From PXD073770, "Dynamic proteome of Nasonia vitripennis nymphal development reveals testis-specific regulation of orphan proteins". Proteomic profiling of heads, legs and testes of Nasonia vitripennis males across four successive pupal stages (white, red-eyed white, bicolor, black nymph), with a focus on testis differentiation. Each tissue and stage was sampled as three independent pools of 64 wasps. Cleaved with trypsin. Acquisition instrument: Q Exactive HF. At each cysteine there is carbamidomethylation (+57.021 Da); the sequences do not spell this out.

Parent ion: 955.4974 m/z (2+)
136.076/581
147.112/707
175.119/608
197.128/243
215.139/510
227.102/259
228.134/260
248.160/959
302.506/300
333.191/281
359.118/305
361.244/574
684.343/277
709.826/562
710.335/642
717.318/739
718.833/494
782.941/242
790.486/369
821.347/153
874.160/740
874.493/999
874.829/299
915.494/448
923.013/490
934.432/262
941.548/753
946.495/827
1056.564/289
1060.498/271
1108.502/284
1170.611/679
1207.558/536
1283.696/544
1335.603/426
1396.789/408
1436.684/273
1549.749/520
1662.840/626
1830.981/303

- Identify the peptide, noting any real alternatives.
  SEEFGRDLSSVQTLLTK - 99%

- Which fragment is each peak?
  {"147.112": "y1", "197.128": "int. TL-H2O", "215.139": "int. TL", "228.134": "int. VQ", "248.160": "y2", "361.244": "y3", "709.826": "b13-H2O^2", "710.335": "b13-NH3^2", "718.833": "b13^2", "782.941": "y14^2", "821.347": "b7", "934.432": "b8", "946.495": "parent-H2O^2", "1108.502": "b10", "1207.558": "b11", "1335.603": "b12", "1436.684": "b13", "1549.749": "b14", "1662.840": "b15"}

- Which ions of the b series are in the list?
  b7, b8, b10, b11, b12, b13, b14 and b15.

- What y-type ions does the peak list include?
  y1, y2, y3 and y14.